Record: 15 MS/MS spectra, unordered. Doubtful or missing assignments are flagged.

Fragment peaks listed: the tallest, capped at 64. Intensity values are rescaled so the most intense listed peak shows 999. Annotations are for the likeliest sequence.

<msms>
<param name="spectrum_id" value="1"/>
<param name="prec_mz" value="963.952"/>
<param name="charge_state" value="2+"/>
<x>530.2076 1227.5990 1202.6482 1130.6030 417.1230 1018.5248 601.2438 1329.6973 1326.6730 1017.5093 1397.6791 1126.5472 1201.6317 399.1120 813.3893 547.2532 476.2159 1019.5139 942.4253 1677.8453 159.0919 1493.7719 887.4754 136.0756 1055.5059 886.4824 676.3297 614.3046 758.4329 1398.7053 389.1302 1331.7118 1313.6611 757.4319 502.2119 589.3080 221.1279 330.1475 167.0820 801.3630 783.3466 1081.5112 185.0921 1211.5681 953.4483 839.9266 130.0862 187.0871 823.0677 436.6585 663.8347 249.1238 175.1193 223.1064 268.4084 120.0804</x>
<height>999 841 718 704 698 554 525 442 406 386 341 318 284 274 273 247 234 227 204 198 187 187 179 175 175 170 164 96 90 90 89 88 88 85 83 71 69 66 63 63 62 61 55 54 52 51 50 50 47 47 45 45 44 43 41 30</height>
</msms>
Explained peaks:
676.3297 y6
813.3893 y7 +H
942.4253 y8 +E
1055.5059 y9 +L
1126.5472 y10 +A
1227.5990 y11 +T
614.3046 y11^2
1326.6730 y12 +V
663.8347 y12^2
1397.6791 y13 +A
417.1230 b3 +C[Pyro-carbamidomethyl]SW
530.2076 b4 +L
601.2438 b5 +A
801.3630 b7 +VT
130.0862 y1-NH3
1493.7719 y14-NH3
839.9266 y15-H2O^2
399.1120 b3-H2O
783.3466 b7-H2O
389.1302 a3
502.2119 a4
159.0919 Imm-W
Putative peptide: C[Pyro-carbamidomethyl]SWLAVTALEHSNEAQK
Conf.: 70%
Other possibilities: another sequence or form (prob. 30%)
Measured neutral mass: 1925.889 Da

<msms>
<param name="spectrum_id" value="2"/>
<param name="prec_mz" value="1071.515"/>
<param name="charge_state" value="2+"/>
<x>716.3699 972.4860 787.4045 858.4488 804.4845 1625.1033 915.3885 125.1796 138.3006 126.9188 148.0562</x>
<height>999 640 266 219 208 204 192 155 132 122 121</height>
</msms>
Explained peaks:
716.3699 y7
787.4045 y8 +A
858.4488 y9 +A
972.4860 y10 +N
Putative peptide: GAAASEGPSNEVVNAAPSGSNVR via the M+1 peak
Conf.: 60%
Other possibilities: another sequence or form (prob. 40%)
Measured neutral mass: 2141.015 Da (M+1 peak)

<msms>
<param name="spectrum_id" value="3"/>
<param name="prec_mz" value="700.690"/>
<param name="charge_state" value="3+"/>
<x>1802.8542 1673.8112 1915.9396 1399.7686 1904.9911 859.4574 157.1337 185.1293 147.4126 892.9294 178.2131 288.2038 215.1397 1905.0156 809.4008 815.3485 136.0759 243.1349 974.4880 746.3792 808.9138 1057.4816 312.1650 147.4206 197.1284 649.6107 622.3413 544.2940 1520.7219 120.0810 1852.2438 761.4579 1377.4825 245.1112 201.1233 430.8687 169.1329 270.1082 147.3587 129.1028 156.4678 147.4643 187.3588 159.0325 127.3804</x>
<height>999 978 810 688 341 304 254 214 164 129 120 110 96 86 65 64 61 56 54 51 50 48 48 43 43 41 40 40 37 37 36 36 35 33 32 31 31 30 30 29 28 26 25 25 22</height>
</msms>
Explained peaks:
746.3792 y7
859.4574 y8 +L
974.4880 y9 +N[Deamidated]
622.3413 y11^2 +RL
1673.8112 y15
1802.8542 y16 +E
1915.9396 y17 +L
185.1293 b2 +AL
312.1650 y3-NH3
892.9294 y16-H2O^2
157.1337 a2
197.1284 int. LT-H2O
215.1397 int. LT
243.1349 int. LE
Putative peptide: ALLEGEEDRLN[Deamidated]LTTQSPGR
Conf.: 90%
Backbone bonds with an ion: 7 of 18; Measured neutral mass: 2099.048 Da

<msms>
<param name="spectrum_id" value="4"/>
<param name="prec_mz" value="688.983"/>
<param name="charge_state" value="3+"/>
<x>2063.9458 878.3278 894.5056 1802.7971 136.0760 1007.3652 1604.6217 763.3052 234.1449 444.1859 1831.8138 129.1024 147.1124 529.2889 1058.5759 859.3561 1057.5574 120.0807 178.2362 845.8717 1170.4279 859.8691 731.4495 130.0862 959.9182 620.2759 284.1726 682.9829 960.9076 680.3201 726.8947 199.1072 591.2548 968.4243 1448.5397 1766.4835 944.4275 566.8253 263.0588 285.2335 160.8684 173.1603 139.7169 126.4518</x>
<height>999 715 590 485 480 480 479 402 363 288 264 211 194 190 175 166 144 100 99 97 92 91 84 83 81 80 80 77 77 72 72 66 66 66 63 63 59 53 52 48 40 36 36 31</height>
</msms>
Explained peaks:
147.1124 y1 +K
234.1449 y2 +S
731.4495 y6
894.5056 y7 +Y
1057.5574 y8 +Y
529.2889 y8^2
444.1859 b4
591.2548 b5 +F
763.3052 b7 +GD
878.3278 b8 +D
1007.3652 b9 +E
1170.4279 b10 +Y
1448.5397 b12 +YD
1604.6217 b13 +R
859.3561 b14^2 +L
129.1024 y1-H2O
130.0862 y1-NH3
859.8691 y14-NH3^2
682.9829 prec-NH3^3
120.0807 Imm-F
136.0760 Imm-Y
Putative peptide: RGDDFGDDEYYDRLLSK via the M+1 peak
Conf.: 99%
Backbone bonds with an ion: 12 of 16; Measured neutral mass: 2063.927 Da (M+1 peak)

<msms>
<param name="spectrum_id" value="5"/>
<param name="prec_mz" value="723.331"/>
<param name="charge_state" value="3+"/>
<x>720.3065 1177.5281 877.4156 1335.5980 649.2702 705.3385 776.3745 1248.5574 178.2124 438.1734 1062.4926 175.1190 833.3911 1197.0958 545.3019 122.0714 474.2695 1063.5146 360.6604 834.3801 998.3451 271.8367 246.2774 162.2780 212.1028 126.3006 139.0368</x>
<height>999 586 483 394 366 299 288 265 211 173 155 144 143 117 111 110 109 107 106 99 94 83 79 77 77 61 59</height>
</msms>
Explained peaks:
175.1190 y1 +R
474.2695 y4 +IAD
545.3019 y5 +A
705.3385 y6 +C[Carbamidomethyl]
776.3745 y7 +A
877.4156 y8 +T
1062.4926 y10 +GQ
1177.5281 y11 +N[Deamidated]
1248.5574 y12 +A
1335.5980 y13 +S
438.1734 b4
649.2702 b6 +PN
720.3065 b7 +A
360.6604 b7^2
833.3911 b8 +L
212.1028 int. PN
Putative peptide: HNADPNALSAN[Deamidated]GQTAC[Carbamidomethyl]AIADR
Conf.: 99%
Backbone bonds with an ion: 13 of 20; Measured neutral mass: 2166.971 Da

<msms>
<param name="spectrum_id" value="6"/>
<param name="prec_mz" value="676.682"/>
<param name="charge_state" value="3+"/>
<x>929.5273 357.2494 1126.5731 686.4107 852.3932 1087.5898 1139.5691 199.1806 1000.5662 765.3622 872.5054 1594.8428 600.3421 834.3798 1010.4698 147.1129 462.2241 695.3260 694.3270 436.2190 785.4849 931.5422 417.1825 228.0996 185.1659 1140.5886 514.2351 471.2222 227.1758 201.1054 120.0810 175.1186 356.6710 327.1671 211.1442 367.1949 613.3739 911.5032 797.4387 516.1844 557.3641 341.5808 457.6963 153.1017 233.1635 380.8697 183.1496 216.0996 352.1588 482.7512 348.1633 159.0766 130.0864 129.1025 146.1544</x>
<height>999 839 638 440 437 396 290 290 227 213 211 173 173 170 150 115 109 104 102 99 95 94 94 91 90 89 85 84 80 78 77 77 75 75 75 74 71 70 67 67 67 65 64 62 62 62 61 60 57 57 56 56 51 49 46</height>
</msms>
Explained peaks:
147.1129 y1 +K
357.2494 y3 +PI
557.3641 y5 +SL
686.4107 y6 +E
785.4849 y7 +V
872.5054 y8 +S
929.5273 y9 +G
1000.5662 y10 +A
1087.5898 y11 +S
417.1825 b4
514.2351 b5 +P
129.1025 y1-H2O
130.0864 y1-NH3
911.5032 y9-H2O
1594.8428 y17-NH3
797.4387 y17-H2O^2
694.3270 b7-H2O
765.3622 b8-H2O
852.3932 b9-H2O
1010.4698 b11-H2O
201.1054 a2
159.0766 int. AS
183.1496 int. LP-CO
211.1442 int. LP
216.0996 int. SAG
367.1949 int. PPTA
Putative peptide: PMSTPPTASASAGSVESLPIK
Conf.: 99%
Backbone bonds with an ion: 11 of 20; Measured neutral mass: 2027.024 Da

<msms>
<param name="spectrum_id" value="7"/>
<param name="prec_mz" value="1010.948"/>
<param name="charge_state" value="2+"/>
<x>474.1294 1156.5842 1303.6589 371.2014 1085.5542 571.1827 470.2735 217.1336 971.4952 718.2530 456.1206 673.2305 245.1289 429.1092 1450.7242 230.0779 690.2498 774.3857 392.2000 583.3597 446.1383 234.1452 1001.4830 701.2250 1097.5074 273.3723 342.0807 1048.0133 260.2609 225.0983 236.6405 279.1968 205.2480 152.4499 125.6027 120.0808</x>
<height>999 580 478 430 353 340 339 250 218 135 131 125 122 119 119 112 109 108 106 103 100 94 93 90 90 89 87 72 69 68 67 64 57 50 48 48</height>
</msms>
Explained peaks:
234.1452 y2 +SK
371.2014 y3 +H
470.2735 y4 +V
583.3597 y5 +I
971.4952 y8 +C[Carbamidomethyl]DL
1085.5542 y9 +N
1156.5842 y10 +A
1303.6589 y11 +F
1450.7242 y12 +F
774.3857 y13^2 +P
474.1294 b4
571.1827 b5 +P
718.2530 b6 +F
456.1206 b4-H2O
701.2250 b6-NH3
446.1383 a4
217.1336 int. PF-CO
225.0983 int. HS
245.1289 int. PF
392.2000 int. PFF
120.0808 Imm-F
Putative peptide: C[Carbamidomethyl]TDN[Ammonia-loss]PFFANC[Carbamidomethyl]DLIVHSK
Conf.: 60%
Other possibilities: another sequence or form (prob. 40%)
Measured neutral mass: 2019.881 Da

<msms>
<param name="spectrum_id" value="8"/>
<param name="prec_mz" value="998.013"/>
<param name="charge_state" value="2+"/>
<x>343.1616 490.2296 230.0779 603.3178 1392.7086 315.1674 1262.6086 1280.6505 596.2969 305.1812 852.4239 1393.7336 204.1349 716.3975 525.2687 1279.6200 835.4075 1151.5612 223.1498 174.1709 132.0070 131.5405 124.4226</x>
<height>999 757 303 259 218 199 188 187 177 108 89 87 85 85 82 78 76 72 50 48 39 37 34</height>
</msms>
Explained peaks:
204.1349 y2 +GK
305.1812 y3 +T
525.2687 y5 +GY
596.2969 y6 +A
852.4239 y8 +QQ
1151.5612 y11 +DAI
1279.6200 y12 +Q
1392.7086 y13 +I
230.0779 b2 +[Carbamyl]-DA
343.1616 b3 +L
490.2296 b4 +F
603.3178 b5 +L
716.3975 b6 +I
835.4075 y8-NH3
1262.6086 y12-NH3
315.1674 a3
Putative peptide: [Carbamyl]-DALFLIQDAIQQAGYTGK
Conf.: 90%
Backbone bonds with an ion: 11 of 17; Measured neutral mass: 1994.011 Da

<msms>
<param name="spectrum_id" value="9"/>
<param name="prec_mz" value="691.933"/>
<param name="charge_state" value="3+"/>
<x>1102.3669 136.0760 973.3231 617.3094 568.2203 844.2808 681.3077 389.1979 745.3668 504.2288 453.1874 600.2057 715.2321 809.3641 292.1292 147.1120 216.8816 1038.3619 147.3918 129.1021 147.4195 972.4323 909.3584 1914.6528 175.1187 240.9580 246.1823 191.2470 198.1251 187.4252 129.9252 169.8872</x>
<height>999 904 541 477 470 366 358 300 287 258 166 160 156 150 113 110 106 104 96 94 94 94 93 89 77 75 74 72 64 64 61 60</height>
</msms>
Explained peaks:
175.1187 y1 +R
453.1874 y3 +MM[Oxidation]
568.2203 y4 +D
681.3077 y5 +L
809.3641 y6 +Q
972.4323 y7 +Y
600.2057 b5
715.2321 b6 +D
844.2808 b7 +E
973.3231 b8 +E
1102.3669 b9 +E
389.1979 y3-CH4SO
617.3094 y5-CH4SO
745.3668 y6-CH4SO
1038.3619 b9-CH4SO
292.1292 int. YQ
136.0760 Imm-Y
Putative peptide: HDEAM[Oxidation]DEEEYQLDMM[Oxidation]R
Conf.: 40%
Other possibilities: HDEAM[Oxidation]DEEEYQLDM[Oxidation]MR (prob. 30%); HDDTMDEEEYQLDM[Oxidation]MR (prob. 5%); another sequence or form (prob. 25%)
Measured neutral mass: 2072.777 Da

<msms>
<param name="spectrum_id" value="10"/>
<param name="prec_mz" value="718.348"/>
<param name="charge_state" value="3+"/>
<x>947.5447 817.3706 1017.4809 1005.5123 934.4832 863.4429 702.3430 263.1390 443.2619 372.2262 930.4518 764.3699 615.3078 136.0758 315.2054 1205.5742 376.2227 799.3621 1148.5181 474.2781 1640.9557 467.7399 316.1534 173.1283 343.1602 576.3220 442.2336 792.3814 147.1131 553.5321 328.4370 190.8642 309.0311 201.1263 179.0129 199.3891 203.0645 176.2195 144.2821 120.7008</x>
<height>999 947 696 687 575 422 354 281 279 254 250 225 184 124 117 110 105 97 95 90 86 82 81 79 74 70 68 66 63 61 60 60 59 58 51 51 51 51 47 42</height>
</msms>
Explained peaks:
147.1131 y1 +K
315.2054 y3 +PA
372.2262 y4 +G
443.2619 y5 +A
615.3078 y7 +GD
702.3430 y8 +S
817.3706 y9 +D
930.4518 y10 +L
1017.4809 y11 +S
1148.5181 y12 +M
792.3814 y17^2
343.1602 b3 +[Carbamyl]-AVE
442.2336 b4 +V
764.3699 b7 +QHG
863.4429 b8 +V
934.4832 b9 +A
467.7399 b9^2
1005.5123 b10 +A
201.1263 y2-NH3
799.3621 y9-H2O
1205.5742 b12-H2O
203.0645 int. DS
316.1534 int. SLD
Putative peptide: [Carbamyl]-AVEVQHGVAAMSLDSGDAGPAK
Conf.: 80%
Other possibilities: another sequence or form (prob. 20%)
Measured neutral mass: 2152.022 Da

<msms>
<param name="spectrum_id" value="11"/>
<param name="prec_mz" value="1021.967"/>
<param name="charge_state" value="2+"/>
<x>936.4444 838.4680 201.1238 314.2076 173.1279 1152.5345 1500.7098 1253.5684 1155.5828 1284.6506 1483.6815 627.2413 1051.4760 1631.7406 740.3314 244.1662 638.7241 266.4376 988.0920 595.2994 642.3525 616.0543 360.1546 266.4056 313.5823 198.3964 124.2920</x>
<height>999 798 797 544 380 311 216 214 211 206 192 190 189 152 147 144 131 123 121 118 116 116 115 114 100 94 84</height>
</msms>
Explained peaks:
244.1662 y2 +PK
627.2413 y5 +SES[Phospho]
740.3314 y6 +L
936.4444 y8 +PV
1051.4760 y9 +D
1152.5345 y10 +T
1253.5684 y11 +T
1483.6815 y13 +TE
201.1238 b2 +SL
314.2076 b3 +I
642.3525 y6-H3PO4
838.4680 y8-H3PO4
1155.5828 y11-H3PO4
1284.6506 y12-H3PO4
1500.7098 y14-H3PO4
1631.7406 y15-H3PO4
173.1279 a2
Putative peptide: SLIMDTETTDPVLSES[Phospho]PK
Conf.: 90%
Other possibilities: SLIMDTETTDPVLS[Phospho]ESPK (prob. 5%)
Backbone bonds with an ion: 10 of 17; Measured neutral mass: 2041.919 Da

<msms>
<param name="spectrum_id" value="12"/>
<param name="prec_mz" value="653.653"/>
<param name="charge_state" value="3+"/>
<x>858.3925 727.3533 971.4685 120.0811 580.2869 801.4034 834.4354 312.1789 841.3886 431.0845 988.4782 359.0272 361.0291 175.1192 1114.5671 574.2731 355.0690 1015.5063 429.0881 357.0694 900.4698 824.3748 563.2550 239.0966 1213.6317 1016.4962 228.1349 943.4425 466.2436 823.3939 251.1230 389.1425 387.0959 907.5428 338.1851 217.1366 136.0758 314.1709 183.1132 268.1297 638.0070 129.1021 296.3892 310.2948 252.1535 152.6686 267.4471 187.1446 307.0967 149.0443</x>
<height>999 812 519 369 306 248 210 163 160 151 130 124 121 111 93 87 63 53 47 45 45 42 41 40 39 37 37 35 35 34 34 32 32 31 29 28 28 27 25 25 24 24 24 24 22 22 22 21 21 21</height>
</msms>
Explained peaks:
175.1192 y1 +R
312.1789 y2 +H
574.2731 y4 +FD
801.4034 y7 +GAV
900.4698 y8 +V
1015.5063 y9 +D
1114.5671 y10 +V
1213.6317 y11 +V
228.1349 b2 +LN
727.3533 y6-NH3
314.1709 int. VVD
120.0811 Imm-F
Putative peptide: LNEC[Carbamidomethyl]DIVVDVGAVFDHR via the M+1 peak
Conf.: 99%
Backbone bonds with an ion: 9 of 16; Measured neutral mass: 1957.937 Da (M+1 peak)

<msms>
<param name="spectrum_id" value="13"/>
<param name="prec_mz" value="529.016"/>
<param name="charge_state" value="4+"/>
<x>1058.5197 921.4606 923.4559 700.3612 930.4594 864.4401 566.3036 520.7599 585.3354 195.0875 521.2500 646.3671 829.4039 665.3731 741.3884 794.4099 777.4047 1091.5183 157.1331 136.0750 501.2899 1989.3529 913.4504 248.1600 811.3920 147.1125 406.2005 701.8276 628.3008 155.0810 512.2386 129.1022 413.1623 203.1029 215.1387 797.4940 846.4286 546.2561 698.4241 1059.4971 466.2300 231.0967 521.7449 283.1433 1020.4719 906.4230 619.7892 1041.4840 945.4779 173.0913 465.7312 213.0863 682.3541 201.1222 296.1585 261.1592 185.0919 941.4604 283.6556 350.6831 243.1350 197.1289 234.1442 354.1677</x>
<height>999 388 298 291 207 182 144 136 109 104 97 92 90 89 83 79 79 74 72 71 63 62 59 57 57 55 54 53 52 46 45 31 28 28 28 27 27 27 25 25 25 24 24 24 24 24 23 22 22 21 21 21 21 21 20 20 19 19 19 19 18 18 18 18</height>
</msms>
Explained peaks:
147.1125 y1 +K
248.1600 y2 +T
585.3354 y5 +SHL
700.3612 y6 +N[Deamidated]
350.6831 y6^2
829.4039 y7 +E
930.4594 y8 +T
465.7312 y8^2
1059.4971 y9 +E
941.4604 b8
129.1022 y1-H2O
682.3541 y6-H2O
811.3920 y7-H2O
406.2005 y7-H2O^2
1041.4840 y9-H2O
521.2500 y9-H2O^2
521.7449 y9-NH3^2
296.1585 b3-H2O
566.3036 b5-H2O
283.6556 b5-H2O^2
665.3731 b6-H2O
794.4099 b7-H2O
923.4559 b8-H2O
173.0913 a2
466.2300 y8^2 13C
Putative peptide: EALNRVEELETEN[Deamidated]SHLTK
Conf.: 90%
Backbone bonds with an ion: 8 of 17; Measured neutral mass: 2112.035 Da

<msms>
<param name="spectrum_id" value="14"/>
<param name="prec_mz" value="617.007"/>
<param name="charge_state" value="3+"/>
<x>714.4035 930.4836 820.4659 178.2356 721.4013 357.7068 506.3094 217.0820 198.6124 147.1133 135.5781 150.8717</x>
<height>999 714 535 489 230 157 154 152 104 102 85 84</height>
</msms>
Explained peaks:
147.1133 y1 +K
714.4035 y6
357.7068 y6^2
930.4836 y8 +SE
506.3094 b4
721.4013 b6 +SQ
820.4659 b7 +V
217.0820 int. SE
Putative peptide: [Carbamyl]-LVHISQVVSEPEIVEK
Conf.: 35%
Other possibilities: another sequence or form (prob. 65%)
Measured neutral mass: 1847.999 Da

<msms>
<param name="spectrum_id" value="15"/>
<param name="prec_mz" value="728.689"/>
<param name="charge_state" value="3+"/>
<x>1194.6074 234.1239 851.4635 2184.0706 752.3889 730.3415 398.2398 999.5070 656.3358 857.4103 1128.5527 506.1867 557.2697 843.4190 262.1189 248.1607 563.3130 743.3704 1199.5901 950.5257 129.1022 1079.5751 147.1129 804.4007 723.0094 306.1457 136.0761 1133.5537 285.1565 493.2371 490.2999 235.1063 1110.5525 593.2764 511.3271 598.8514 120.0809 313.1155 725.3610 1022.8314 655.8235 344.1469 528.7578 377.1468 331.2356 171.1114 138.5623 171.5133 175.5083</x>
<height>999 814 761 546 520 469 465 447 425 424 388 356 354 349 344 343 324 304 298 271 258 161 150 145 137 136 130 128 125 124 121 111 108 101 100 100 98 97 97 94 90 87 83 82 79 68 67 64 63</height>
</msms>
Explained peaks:
147.1129 y1 +K
248.1607 y2 +T
593.2764 y5 +DTE
730.3415 y6 +H
843.4190 y7 +L
999.5070 y9 +GV
1128.5527 y10 +E
1199.5901 y11 +A
557.2697 b4
656.3358 b5 +V
743.3704 b6 +S
857.4103 b7 +N
493.2371 b8^2 +Q
528.7578 b9^2 +A
129.1022 y1-H2O
1110.5525 y10-H2O
725.3610 b6-H2O
723.0094 prec-NH3^3
Putative peptide: [Carbamyl]-ERVEVSNQAEGVLHDTETK
Conf.: 45%
Other possibilities: another sequence or form (prob. 55%)
Measured neutral mass: 2183.045 Da

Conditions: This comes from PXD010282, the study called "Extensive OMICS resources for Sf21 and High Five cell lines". The study covers Spodoptera frugiperda and Trichoplusia ni. The peptides result from digestion with trypsin. Fragment m/z values are singly charged equivalents where a charge could be assigned, and as recorded otherwise.